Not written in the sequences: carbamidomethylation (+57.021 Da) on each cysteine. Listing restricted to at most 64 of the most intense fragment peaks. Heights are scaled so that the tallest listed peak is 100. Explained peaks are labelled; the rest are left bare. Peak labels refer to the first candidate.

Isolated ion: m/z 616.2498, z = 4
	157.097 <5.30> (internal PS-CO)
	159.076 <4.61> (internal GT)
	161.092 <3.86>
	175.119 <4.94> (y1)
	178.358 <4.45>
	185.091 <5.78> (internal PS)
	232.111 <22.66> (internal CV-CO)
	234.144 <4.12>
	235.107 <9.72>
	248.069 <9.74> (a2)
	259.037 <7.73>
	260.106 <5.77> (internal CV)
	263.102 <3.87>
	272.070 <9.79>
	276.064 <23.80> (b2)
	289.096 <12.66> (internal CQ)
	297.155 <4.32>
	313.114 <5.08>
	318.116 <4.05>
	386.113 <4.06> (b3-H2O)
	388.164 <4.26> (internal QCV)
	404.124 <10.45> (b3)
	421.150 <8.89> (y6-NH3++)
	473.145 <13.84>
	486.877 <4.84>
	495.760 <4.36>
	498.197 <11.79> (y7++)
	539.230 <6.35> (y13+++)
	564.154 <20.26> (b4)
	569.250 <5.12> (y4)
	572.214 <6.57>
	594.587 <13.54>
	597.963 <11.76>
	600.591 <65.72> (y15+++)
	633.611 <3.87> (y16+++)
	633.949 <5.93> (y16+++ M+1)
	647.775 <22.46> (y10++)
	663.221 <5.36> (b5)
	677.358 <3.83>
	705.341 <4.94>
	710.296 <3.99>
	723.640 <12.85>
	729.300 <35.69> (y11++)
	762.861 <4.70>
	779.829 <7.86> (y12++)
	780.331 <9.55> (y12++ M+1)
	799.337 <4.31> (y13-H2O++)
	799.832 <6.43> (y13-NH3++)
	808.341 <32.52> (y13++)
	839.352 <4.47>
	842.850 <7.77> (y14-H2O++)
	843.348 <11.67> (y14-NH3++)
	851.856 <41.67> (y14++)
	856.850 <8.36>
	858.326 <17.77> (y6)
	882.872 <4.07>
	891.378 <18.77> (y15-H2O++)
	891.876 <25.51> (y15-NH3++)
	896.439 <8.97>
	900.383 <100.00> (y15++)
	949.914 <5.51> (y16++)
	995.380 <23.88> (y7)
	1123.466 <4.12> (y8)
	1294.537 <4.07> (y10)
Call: DCQCVPSGTYGNKHECACYR
Conf.: 99%
Also possible: none in contention
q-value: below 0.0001
Order not fixed by the main ion series: D1-C2, G11-N12, E15-C16, A17-Y19

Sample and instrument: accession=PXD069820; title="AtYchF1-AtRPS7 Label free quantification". The sample was prepared from Arabidopsis thaliana. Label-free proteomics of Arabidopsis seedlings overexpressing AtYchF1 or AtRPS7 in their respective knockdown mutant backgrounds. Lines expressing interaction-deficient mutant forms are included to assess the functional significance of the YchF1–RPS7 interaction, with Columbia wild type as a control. Recorded for this sample: material: whole seedlings; time: 11 days old. The peptides result from digestion with trypsin. Acquisition details: instrument Orbitrap Fusion Lumos, fragmentation HCD.